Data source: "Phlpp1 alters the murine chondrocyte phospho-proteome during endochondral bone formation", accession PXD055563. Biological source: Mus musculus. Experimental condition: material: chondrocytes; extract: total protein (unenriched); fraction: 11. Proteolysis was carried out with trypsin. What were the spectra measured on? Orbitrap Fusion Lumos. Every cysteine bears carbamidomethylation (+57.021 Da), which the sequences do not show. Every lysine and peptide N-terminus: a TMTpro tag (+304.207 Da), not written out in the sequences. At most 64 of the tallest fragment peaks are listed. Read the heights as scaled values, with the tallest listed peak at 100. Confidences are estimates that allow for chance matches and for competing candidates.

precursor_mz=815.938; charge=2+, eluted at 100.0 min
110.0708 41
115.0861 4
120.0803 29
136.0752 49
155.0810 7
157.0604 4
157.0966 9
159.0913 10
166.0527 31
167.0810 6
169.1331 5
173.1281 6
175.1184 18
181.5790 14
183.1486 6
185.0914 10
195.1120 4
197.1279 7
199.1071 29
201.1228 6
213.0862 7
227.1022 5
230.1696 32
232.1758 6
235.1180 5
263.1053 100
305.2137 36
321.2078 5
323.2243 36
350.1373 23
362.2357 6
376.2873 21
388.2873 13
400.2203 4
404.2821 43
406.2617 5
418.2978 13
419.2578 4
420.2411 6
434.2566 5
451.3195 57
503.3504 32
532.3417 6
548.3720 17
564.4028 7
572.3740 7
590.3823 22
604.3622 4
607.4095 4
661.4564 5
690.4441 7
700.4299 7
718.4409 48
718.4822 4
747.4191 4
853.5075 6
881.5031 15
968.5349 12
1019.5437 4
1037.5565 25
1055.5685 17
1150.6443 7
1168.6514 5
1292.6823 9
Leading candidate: VVSQYSSLLSPM[+15.9949] (confidence 0.95)
PTMs: oxidation on M12
Molecular formula: C66[13C]7H120N14[15N]2O23S
Cleavages seen: 11 of 11
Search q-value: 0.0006
Species: Mus musculus
Peptide ends: one end was not made by the enzyme
Marked peaks: y1 at 166.0527 | y2 at 263.1053 | y3 at 350.1373 | b1 at 404.2821 | b2 at 503.3504 | b3 at 590.3823 | b4 at 718.4409 | b5 at 881.5031 | b6 at 968.5349 | b7 at 1055.5685 | b8 at 1168.6514 | y2-64 at 199.1071 | b3-18 at 572.3740 | b4-18 at 700.4299 | b7-18 at 1037.5565 | b8-18 at 1150.6443 | a1 at 376.2873 | a4 at 690.4441 | a5 at 853.5075 | int SP-28 at 157.0966 | int SP-18 at 167.0810 | int SL-28 at 173.1281 | int SP at 185.0914 | int SL at 201.1228 | immonium Y at 136.0752 | cleaved tag at 305.2137